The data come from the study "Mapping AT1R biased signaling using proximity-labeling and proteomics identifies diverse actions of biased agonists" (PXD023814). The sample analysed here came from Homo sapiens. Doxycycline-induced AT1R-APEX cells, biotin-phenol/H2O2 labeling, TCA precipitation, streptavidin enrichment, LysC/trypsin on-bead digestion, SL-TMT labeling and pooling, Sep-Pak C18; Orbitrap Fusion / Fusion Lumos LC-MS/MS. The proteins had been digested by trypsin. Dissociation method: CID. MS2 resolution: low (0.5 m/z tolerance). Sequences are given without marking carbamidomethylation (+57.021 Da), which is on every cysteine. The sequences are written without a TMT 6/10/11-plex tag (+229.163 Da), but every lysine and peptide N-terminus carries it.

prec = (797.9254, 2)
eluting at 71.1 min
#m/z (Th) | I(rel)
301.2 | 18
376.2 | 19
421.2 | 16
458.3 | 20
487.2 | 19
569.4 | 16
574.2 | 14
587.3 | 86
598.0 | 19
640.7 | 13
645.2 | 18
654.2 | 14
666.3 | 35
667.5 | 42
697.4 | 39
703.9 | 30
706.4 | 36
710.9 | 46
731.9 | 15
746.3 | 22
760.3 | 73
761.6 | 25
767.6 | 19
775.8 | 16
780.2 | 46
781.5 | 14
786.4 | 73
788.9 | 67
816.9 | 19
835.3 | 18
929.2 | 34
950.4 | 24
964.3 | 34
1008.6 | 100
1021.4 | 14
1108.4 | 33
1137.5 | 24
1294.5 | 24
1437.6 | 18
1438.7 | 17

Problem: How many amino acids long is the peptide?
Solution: A total of 12 residues.

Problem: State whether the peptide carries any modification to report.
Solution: No, there is none to report.

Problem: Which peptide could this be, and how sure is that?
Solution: AWSATFDELIGR 99%

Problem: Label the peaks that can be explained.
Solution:
ion	m/z
b7	1008.6
y5	587.3
p-H2O²⁺	788.9
y10	1108.4
b8	1137.5
y8	950.4
y11	1294.5
b5	746.3
y4	458.3
b2	487.2
b4	645.2
b1	301.2
y5-H2O	569.4
b3	574.2
y9	1021.4

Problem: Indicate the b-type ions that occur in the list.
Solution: b1, b2, b3, b4, b5, b7 and b8.

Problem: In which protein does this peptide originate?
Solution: High affinity cationic amino acid transporter 1 (SLC7A1, P30825), residues 131 to 142.

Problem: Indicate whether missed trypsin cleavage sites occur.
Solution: None present.

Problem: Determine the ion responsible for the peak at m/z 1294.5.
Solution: The peak at m/z 1294.5 belongs to y11, i.e. the last 11 residues (WSATFDELIGR), charge 1+.